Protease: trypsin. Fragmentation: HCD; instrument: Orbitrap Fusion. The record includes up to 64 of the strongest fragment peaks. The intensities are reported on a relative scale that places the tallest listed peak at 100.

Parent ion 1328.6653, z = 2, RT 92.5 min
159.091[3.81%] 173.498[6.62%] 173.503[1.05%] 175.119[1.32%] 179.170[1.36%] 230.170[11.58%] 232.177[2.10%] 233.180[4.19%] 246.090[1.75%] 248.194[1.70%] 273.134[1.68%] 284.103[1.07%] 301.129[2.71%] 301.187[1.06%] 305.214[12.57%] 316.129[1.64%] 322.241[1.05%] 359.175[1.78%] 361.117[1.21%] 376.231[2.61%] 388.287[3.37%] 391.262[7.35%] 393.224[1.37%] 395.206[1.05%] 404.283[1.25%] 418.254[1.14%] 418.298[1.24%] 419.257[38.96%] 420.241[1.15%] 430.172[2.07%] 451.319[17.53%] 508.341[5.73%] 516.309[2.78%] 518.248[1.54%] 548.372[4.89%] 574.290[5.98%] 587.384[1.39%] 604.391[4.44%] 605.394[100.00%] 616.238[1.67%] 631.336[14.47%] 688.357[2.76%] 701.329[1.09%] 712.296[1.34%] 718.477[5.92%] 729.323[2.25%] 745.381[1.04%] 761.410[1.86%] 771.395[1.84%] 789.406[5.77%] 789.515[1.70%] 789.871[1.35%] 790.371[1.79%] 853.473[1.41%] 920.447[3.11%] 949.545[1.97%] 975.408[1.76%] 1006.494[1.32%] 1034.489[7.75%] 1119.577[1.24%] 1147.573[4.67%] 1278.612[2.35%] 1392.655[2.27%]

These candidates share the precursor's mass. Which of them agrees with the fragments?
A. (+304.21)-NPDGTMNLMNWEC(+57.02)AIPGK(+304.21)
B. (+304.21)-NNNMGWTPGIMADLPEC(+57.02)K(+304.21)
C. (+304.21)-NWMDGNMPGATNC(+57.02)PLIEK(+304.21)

Pick A, (+304.21)-NPDGTMNLMNWEC(+57.02)AIPGK(+304.21). How many b and y ions does each candidate match? 16 for A, 2 for B and 2 for C.

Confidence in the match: confident, 99%
Interpreted peaks: imm W = 159.091; internal MN = 246.090; internal NW-CO = 273.134; internal NW = 301.129; tag ion = 305.214; internal WE = 316.129; internal MNL = 359.175; internal EC(+57.02)A = 361.117; a1 = 391.262; b1 = 419.257; internal NWE = 430.172; y1 = 451.319; y2 = 508.341; b2 = 516.309; y3-H2O = 587.384; y3 = 605.394; internal PDGTMN = 616.238; b3 = 631.336; b4 = 688.357; y4 = 718.477; a5 = 761.410; b5-H2O = 771.395; b5 = 789.406; y5 = 789.515; b6 = 920.447; y6 = 949.545; a7 = 1006.494; b7 = 1034.489; a8 = 1119.577; b8 = 1147.573; b9 = 1278.612; b10 = 1392.655